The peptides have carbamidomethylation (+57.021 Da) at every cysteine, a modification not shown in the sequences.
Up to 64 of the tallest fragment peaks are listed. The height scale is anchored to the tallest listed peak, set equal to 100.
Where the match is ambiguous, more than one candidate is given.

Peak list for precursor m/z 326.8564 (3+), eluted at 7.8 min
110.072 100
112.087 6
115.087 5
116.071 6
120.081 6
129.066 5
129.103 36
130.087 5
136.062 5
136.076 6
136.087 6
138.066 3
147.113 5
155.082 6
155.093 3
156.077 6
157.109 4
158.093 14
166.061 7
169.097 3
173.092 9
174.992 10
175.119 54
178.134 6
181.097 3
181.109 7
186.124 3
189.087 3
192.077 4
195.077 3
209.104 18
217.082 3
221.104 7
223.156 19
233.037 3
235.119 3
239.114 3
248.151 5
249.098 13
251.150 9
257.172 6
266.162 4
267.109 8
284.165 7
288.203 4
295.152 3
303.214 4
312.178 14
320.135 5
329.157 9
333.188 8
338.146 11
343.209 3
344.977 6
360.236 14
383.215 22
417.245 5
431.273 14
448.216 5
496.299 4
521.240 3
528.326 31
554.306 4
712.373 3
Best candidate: AEHIPAGKR [secure]
Chemical formula: C42H71N15O12
Error: +6.8 ppm
Intensity explained: 54%
Backbone bonds with an ion: 6 of 8
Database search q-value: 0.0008
From protein: PDZ and LIM domain protein 5 (Pdlim5, Q8CI51)
Position in protein: 403-411
Measured neutral mass: 977.547 Da
Stretches of unproven order: A1-H3
Fragment assignments:
- y1, 175.119
- y2, 303.214
- y3, 360.236
- y4, 431.273
- y5, 528.326
- b3, 338.146
- y1-H2O, 157.109
- y1-NH3, 158.093
- y3-NH3, 343.209
- b3-H2O, 320.135
- a2, 173.092
- internal AG, 129.066
- internal PA, 169.097
- internal GK, 186.124
- internal HI-CO, 223.156
- internal EH-CO, 239.114
- internal EH-H2O, 249.098
- internal HI, 251.150
- internal EH, 267.109
- imm. H, 110.072
- imm. R-NH3, 112.087

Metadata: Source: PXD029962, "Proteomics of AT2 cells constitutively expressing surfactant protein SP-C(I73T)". The sample was prepared from Mus musculus. Recorded for this sample: strain: C57BL/6J; material: isolated lung alveolar type 2 cells; genotype: Sftpc I73T knock-in with Emc3 deletion in AT2 cells (I73T/CreERT;Emc3 flox/flox). Protein cleavage by trypsin. Acquisition details: instrument Q Exactive HF, fragmentation HCD.